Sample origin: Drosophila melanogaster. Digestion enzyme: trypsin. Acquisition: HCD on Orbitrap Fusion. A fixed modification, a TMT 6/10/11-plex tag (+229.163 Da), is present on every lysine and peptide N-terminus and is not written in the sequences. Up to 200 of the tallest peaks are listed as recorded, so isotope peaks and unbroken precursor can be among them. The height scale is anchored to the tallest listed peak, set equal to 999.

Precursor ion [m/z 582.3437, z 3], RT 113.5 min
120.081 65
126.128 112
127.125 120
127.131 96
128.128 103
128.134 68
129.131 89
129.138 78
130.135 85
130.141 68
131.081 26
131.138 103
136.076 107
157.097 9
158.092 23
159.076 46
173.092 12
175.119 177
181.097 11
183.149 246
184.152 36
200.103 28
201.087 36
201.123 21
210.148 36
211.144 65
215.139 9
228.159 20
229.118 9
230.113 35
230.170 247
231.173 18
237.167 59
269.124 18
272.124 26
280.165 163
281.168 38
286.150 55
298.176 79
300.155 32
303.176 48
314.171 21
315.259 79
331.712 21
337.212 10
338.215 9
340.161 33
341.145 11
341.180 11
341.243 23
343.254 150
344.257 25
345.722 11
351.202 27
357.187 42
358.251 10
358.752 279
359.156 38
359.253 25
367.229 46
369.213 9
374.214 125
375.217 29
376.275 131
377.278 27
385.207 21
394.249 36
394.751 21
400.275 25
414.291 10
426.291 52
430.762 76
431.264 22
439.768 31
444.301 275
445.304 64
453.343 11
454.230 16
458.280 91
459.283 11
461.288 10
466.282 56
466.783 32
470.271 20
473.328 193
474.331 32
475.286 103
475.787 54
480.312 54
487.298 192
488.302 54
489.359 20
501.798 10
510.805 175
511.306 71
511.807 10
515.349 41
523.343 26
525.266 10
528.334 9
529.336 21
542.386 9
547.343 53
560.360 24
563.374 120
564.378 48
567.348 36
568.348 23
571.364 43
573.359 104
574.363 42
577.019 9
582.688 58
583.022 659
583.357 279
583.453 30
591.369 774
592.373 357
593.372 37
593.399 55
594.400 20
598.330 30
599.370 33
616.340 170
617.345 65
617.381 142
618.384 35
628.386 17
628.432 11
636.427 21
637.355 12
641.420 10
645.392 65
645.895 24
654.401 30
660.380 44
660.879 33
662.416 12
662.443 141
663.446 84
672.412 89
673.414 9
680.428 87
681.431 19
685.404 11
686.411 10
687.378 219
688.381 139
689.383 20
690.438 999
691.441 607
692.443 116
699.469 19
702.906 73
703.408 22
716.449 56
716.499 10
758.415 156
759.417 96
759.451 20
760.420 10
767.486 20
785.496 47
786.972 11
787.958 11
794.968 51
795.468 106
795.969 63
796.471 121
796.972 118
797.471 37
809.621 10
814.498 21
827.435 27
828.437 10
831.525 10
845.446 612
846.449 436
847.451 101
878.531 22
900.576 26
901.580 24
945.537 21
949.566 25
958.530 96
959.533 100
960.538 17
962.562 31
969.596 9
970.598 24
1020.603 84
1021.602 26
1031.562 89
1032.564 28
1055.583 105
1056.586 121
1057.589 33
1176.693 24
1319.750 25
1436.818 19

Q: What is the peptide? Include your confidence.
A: ITFVPISAAELAQR (prob. 99%)

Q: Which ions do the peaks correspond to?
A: 120.081 = imm F, 126.128 = reporter ion, 127.125 = reporter ion, 127.131 = reporter ion, 128.128 = reporter ion, 128.134 = reporter ion, 129.131 = reporter ion, 129.138 = reporter ion, 130.135 = reporter ion, 130.141 = reporter ion, 131.081 = int SA-CO, 131.138 = reporter ion, 158.092 = y1-NH3, 159.076 = int SA, 173.092 = int AE-CO, 175.119 = y1, 183.149 = int PI-CO, 184.152 = int PI-CO isotope, 200.103 = int AQ, 201.087 = int AE, 201.123 = int IS, 211.144 = int PI, 230.113 = int SAA, 230.170 = intact tag, 231.173 = intact tag isotope, 272.124 = int AAE, 280.165 = int PIS-H2O, 281.168 = int PIS-H2O isotope, 286.150 = y2-NH3, 298.176 = int PIS, 303.176 = y2, 314.171 = int AEL, 315.259 = a1, 343.254 = b1, 344.257 = b1 isotope, 357.187 = y3-NH3, 359.156 = int SAAE, 369.213 = int PISA, 374.214 = y3, 375.217 = y3 isotope, 385.207 = int AAEL, 426.291 = b2-H2O, 444.301 = b2, 445.304 = b2 isotope, 470.271 = y4-NH3, 487.298 = y4, 488.302 = y4 isotope, 563.374 = a3, 564.378 = a3 isotope, 573.359 = b3-H2O, 574.363 = b3-H2O isotope, 591.369 = b3, 592.373 = b3 isotope, 593.372 = b3 2nd isotope, 598.330 = y5-H2O, 616.340 = y5, 617.345 = y5 isotope, 662.443 = a4, 663.446 = a4 isotope, 687.378 = y6, 688.381 = y6 isotope, 689.383 = y6 2nd isotope, 690.438 = b4, 691.441 = b4 isotope, 692.443 = b4 2nd isotope, 758.415 = y7, 759.417 = y7 isotope, 760.420 = y7 2nd isotope, 827.435 = y8-H2O, 828.437 = y8-H2O isotope, 845.446 = y8, 846.449 = y8 isotope, 847.451 = y8 2nd isotope, 900.576 = b6, 901.580 = b6 isotope, 958.530 = y9, 959.533 = y9 isotope, 960.538 = y9 2nd isotope, 969.596 = b7-H2O, 1055.583 = y10, 1056.586 = y10 isotope, 1057.589 = y10 2nd isotope
Looks chimeric with: IDITIMDALKR (3+, m/z 583.02): 458.280 = b2, 571.364 = b3, 672.412 = b4, 716.499 = y4, 785.496 = b5, 831.525 = y5, 962.562 = y6, 1031.562 = b7, 1176.693 = y8